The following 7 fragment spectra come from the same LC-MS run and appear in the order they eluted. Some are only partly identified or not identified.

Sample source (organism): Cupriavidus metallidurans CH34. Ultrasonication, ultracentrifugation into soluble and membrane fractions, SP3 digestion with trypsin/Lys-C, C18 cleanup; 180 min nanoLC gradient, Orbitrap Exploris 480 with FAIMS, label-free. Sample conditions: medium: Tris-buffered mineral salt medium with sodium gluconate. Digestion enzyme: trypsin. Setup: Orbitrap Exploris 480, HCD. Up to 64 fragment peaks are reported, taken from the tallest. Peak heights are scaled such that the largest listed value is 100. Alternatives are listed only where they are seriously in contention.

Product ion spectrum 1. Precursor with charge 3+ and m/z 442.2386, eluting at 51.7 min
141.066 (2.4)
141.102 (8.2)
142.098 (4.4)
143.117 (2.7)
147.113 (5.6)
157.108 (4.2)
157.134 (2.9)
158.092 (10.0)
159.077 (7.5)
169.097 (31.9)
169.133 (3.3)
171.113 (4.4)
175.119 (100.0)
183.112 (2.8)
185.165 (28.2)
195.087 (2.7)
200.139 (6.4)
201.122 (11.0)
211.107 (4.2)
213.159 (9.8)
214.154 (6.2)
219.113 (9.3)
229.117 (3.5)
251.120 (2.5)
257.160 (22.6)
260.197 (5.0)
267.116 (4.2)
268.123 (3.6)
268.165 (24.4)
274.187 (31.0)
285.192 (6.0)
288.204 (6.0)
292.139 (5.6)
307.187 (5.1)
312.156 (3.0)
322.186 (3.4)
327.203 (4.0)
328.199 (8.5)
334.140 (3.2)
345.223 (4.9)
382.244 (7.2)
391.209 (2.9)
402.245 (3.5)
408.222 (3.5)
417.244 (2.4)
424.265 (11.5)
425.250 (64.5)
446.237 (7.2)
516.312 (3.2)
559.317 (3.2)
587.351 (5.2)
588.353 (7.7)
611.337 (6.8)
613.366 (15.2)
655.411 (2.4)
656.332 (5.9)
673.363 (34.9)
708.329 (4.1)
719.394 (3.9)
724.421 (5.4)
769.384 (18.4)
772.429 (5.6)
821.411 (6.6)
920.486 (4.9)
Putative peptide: IPGHVIEQEFR (prob. 55%); or something unlisted (prob. 45%)
Ion assignments: 157.108 (y1-H2O+); 158.092 (y1-NH3+); 175.119 (y1+); 268.165 (b3+); 292.139 (PGH internal); 322.186 (y2+); 391.209 (PGHV internal); 708.329 (y5+); 821.411 (y6+); 920.486 (y7+)

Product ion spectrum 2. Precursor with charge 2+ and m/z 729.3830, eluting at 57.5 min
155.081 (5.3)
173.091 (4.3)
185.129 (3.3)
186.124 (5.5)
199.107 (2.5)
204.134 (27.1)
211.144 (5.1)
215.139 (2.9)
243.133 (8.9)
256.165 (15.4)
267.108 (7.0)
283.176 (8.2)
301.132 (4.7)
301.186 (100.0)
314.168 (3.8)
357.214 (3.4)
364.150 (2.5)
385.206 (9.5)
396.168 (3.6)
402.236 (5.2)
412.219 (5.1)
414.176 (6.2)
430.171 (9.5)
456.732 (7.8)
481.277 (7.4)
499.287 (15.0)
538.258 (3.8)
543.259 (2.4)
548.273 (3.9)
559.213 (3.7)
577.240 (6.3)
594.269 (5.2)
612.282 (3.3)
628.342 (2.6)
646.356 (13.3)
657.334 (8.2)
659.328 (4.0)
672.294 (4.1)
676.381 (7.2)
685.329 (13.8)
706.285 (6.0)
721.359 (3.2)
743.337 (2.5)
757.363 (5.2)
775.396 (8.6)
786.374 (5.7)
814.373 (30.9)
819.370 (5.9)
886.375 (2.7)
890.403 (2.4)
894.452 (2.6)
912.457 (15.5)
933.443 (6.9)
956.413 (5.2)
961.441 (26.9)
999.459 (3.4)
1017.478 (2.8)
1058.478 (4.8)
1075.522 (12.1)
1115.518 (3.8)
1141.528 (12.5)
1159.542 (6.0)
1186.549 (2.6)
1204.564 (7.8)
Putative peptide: unassigned
Part of the spectrum fits: AALEYHEFPTPGK (2+, m/z 730.36): 204.134 (y2+); 256.165 (b3+); 301.186 (y3+); 385.206 (b4+); 402.236 (y4+); 499.287 (y5+); 548.273 (b5+); 646.356 (y6+); 685.329 (b6+); 775.396 (y7+); 814.373 (b7+); 912.457 (y8+); 961.441 (b8+); 1075.522 (y9+); 1159.542 (b10+); 1204.564 (y10+)

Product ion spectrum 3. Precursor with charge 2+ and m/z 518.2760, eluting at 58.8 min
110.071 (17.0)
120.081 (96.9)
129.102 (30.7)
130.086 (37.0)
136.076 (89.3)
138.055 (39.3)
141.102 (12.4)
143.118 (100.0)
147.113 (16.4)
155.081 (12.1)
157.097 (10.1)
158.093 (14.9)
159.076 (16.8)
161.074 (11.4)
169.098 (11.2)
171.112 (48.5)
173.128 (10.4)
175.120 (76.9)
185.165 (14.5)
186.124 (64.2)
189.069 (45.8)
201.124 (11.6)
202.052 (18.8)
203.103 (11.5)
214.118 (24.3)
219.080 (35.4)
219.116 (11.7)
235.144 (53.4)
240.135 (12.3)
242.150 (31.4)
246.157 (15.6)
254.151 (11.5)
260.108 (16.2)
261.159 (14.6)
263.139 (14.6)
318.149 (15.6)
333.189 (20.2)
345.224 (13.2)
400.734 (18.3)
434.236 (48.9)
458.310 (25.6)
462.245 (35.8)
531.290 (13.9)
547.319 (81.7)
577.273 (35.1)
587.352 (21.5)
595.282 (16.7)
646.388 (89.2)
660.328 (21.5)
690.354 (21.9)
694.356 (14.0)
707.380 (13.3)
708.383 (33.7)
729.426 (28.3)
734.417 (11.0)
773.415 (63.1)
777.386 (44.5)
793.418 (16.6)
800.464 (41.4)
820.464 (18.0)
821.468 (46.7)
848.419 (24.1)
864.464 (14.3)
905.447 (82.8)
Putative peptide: YVLEELNR (prob. 75%); or something unlisted (prob. 25%)
Ion assignments: 136.076 (immonium Y); 158.093 (y1-NH3+); 175.120 (y1+); 235.144 (a2+); 263.139 (b2+); 531.290 (y4+); 660.328 (y5+); 773.415 (y6+)
Probable co-eluting peptide: MGASIDWTR (2+, m/z 518.75): 189.069 (b2+); 260.108 (b3+); 462.245 (y3+); 577.273 (y4+); 690.354 (y5+); 777.386 (y6+); 905.447 (y8+)

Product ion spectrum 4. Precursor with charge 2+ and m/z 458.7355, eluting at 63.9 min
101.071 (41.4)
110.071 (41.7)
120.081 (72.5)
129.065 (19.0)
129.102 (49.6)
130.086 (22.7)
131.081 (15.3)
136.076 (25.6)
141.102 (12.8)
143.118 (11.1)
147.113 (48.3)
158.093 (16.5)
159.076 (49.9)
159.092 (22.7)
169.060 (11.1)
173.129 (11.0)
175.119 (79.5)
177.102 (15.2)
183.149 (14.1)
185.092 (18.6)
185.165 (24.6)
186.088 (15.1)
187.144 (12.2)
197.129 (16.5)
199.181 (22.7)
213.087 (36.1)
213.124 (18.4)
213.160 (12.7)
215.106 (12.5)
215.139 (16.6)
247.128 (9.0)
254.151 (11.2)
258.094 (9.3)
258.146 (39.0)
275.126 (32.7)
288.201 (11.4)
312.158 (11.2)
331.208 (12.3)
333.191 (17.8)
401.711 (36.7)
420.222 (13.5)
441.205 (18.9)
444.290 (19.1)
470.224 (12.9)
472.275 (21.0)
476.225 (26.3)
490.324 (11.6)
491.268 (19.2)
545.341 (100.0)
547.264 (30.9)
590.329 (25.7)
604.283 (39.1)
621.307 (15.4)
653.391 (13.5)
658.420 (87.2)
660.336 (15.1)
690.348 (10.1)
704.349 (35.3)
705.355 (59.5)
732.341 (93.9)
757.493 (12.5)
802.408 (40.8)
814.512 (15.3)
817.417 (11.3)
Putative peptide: unknown

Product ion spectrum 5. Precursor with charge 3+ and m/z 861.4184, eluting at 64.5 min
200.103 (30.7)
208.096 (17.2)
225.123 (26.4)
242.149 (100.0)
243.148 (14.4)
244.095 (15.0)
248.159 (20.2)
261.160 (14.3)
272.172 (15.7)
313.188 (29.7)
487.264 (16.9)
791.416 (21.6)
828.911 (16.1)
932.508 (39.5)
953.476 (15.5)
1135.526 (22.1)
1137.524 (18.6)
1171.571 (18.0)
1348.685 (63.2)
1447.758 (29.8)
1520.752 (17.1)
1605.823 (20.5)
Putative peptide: IQAAETDM[+15.9949]TSAVSESIAQDKELTK (prob. 90%)
Ion assignments: 200.103 (QA internal); 225.123 (b2-NH3+); 242.149 (b2+); 248.159 (y2+); 313.188 (b3+); 932.508 (y8+); 1135.526 (y21++); 1348.685 (y12+); 1447.758 (y13+); 1605.823 (y15+)

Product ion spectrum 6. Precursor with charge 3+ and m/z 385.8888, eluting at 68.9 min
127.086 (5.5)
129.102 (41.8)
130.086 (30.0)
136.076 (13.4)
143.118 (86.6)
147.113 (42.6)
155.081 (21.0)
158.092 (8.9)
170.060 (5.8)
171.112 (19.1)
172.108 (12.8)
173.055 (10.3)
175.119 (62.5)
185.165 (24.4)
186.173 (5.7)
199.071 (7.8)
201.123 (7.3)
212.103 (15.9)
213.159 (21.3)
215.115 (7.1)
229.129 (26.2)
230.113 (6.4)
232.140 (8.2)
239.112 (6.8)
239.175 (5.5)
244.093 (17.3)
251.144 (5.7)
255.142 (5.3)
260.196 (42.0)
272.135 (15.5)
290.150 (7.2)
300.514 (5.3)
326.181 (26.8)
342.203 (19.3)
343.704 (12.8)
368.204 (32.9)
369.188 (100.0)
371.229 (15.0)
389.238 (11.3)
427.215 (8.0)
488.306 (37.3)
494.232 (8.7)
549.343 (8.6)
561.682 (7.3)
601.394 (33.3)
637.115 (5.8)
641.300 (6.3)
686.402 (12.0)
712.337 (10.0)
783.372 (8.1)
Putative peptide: none found

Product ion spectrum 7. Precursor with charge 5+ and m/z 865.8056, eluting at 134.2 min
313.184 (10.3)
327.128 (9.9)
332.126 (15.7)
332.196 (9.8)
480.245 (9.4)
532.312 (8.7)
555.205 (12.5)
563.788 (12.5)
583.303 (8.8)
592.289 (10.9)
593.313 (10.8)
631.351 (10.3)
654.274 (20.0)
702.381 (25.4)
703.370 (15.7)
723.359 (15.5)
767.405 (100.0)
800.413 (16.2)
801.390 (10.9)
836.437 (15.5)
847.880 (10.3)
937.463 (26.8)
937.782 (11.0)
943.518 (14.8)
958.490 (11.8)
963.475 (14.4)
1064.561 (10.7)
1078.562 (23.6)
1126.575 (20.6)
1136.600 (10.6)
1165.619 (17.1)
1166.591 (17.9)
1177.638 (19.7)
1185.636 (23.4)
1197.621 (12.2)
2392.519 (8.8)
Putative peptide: none found